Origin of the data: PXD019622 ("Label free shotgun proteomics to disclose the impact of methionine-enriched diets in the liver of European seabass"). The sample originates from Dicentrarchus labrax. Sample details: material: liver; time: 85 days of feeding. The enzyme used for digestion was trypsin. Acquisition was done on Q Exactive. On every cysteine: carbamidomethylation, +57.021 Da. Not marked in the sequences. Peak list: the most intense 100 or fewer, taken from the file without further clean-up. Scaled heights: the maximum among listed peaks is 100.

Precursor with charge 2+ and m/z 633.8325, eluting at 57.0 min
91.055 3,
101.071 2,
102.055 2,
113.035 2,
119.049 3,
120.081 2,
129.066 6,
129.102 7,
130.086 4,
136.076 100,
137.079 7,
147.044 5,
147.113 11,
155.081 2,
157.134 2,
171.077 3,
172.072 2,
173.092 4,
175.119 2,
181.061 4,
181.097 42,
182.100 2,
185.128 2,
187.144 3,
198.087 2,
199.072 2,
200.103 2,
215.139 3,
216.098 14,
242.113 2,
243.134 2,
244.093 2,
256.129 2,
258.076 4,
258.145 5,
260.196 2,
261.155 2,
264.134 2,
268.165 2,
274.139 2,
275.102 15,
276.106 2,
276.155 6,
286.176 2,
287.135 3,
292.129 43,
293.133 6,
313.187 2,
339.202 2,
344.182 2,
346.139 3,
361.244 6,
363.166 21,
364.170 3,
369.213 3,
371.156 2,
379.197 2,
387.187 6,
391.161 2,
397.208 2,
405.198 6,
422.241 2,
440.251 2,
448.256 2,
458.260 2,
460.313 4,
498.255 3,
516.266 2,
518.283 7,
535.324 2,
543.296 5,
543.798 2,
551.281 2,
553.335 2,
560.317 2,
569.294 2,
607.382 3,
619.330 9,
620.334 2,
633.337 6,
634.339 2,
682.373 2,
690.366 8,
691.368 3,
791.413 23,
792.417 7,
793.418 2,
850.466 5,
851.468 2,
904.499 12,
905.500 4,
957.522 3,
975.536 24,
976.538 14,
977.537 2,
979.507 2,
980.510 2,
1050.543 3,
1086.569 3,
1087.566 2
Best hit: YQAITATLEEK
Confidence in the match: 99%
Molecular formula: C56H91N13O20 | Precursor mass error: +0.1 ppm | Share of listed intensity explained: 70% | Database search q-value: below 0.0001
Fragment annotation: imm(Q) at 101.07, imm(E) at 102.06, y(1)-H2O+ at 129.10, y(1)-NH3+ at 130.09, imm(Y) at 136.08, imm(Y) 13C at 137.08, y(1)+ at 147.11, int(TA-H2O) at 155.08, int(AI-CO) at 157.13, int(TA) at 173.09, int(AI) at 185.13, int(IT-CO) at 187.14, int(QA) at 200.10, int(IT) at 215.14, int(LE) at 243.13, int(TAT-H2O) at 256.13, y(2)-H2O+ at 258.15, a(2)+ at 264.13, int(AIT-H2O) at 268.17, int(TAT) at 274.14, b(2)-NH3+ at 275.10, b(2)-NH3+ 13C at 276.11, y(2)+ at 276.16, int(AIT) at 286.18, b(2)+ at 292.13, b(2)+ 13C at 293.13, int(QAI) at 313.19, int(TLE) at 344.18, b(3)-NH3+ at 346.14, b(3)+ at 363.17, b(3)+ 13C at 364.17, y(3)-H2O+ at 387.19, y(3)+ at 405.20, y(4)+ at 518.28, y(10)-H2O++ at 543.30, y(10)-H2O++ 13C at 543.80, y(5)+ at 619.33, y(5)+ 13C at 620.33, y(6)+ at 690.37, y(6)+ 13C at 691.37, y(7)+ at 791.41, y(7)+ 13C at 792.42, y(7)+ 13C2 at 793.42, y(8)+ at 904.50, y(8)+ 13C at 905.50, y(9)-H2O+ at 957.52, y(9)+ at 975.54, y(9)+ 13C at 976.54, y(9)+ 13C2 at 977.54, y(10)-NH3+ at 1086.57, y(10)-NH3+ 13C at 1087.57